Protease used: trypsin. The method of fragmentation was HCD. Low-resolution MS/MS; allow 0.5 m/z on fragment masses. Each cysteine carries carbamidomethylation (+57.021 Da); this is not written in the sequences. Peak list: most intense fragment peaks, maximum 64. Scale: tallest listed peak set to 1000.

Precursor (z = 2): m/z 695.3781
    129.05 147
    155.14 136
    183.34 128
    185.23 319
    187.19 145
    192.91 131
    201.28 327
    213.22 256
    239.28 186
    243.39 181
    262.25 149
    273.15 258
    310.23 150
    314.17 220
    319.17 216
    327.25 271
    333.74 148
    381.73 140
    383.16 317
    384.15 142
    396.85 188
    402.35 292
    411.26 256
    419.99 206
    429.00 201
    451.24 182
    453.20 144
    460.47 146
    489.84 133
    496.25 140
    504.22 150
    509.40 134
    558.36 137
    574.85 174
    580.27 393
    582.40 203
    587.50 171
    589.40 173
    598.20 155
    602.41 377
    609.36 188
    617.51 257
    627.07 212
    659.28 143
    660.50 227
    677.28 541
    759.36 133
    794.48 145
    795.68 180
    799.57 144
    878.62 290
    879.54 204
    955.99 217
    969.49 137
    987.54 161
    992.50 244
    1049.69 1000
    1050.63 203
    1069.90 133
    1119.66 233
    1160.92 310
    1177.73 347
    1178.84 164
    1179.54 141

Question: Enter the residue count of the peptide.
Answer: Its length is 13 residues.

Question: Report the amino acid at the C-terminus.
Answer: Residue: arginine (R).

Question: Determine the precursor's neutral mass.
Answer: Neutral mass: 1388.742 Da; formula: (m/z − 1.00728) × 2.

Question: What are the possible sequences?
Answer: VLQGGGFESLNLR
Reliability: 99%
Lower-ranked matches: n/a

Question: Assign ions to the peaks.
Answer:
m/z 402.35: y3
m/z 602.41: y5
m/z 878.62: y7
m/z 992.50: y9
m/z 1049.69: y10
m/z 1177.73: y11
m/z 589.40: y11^2
m/z 213.22: b2
m/z 185.23: a2
m/z 879.54: y7 M+1
m/z 1050.63: y10 M+1
m/z 1178.84: y11 M+1

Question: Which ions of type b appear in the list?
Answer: b2.

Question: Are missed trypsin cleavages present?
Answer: No missed sites.

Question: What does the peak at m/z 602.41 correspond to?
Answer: The m/z 602.41 peak is y5, meaning the last 5 residues (SLNLR), charge 1+.

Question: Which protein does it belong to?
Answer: Extracellular nuclease, putative (DR_B0067, Q9RZQ3), residues 689 to 701.